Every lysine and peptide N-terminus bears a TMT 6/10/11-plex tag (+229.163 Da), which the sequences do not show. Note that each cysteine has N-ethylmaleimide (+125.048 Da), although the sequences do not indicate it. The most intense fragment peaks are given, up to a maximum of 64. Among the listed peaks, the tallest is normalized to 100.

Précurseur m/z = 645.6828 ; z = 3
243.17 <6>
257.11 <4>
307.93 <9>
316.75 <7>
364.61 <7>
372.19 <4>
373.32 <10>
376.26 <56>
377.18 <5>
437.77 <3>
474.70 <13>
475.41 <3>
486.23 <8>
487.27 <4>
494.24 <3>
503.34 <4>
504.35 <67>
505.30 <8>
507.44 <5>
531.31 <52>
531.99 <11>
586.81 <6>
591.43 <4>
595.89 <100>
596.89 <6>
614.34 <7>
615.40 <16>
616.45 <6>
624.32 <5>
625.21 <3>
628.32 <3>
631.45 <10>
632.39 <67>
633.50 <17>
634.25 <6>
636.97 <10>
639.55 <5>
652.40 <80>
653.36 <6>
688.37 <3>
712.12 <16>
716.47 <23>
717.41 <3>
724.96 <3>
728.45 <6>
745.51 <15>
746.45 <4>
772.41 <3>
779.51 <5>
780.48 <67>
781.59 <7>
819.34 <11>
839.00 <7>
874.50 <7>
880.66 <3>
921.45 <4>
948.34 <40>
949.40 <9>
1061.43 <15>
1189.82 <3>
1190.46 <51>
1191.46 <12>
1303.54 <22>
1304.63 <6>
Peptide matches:
1) QQSDMELEIQQK [secure]
Formula: C76[13C]8H141N19[15N]2O28S
Theoretical neutral mass: 1934.0185 Da
Protein: Isoleucine--tRNA ligase, mitochondrial (Iars2, Q8BIJ6)
Taxon: Mus musculus
Observed mass: 1934.027 Da
What each peak is:
- y3 2+, 316.75
- y4 2+, 373.32
- y1, 376.26
- y1 isotope, 377.18
- y5 2+, 437.77
- b6 2+, 474.70
- b2, 486.23
- y6 2+, 494.24
- y2, 504.35
- y2 isotope, 505.30
- b7 2+, 531.31
- b8-H2O 2+, 586.81
- b8 2+, 595.89
- y3-H2O, 614.34
- y8-H2O 2+ or y3-NH3, 615.40
- y8 2+, 624.32
- y3, 632.39
- y3 isotope, 633.50
- b9 2+, 652.40
- b4, 688.37
- b10 2+ or y10-H2O 2+, 716.47
- y4-NH3, 728.45
- y4, 745.51
- y4 isotope, 746.45
- b11 2+, 780.48
- b5, 819.34
- y5, 874.50
- b6, 948.34
- b6 isotope, 949.40
- b7, 1061.43
- b8, 1190.46
- b8 isotope, 1191.46
- b9, 1303.54
- b9 isotope, 1304.63

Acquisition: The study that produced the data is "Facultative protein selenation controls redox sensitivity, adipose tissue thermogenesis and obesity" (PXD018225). The analysed material came from Mus musculus. The peptides come from proteins digested with trypsin. Instrument and fragmentation method: LTQ Orbitrap Velos, CID. Fragment tolerance: 0.5 m/z.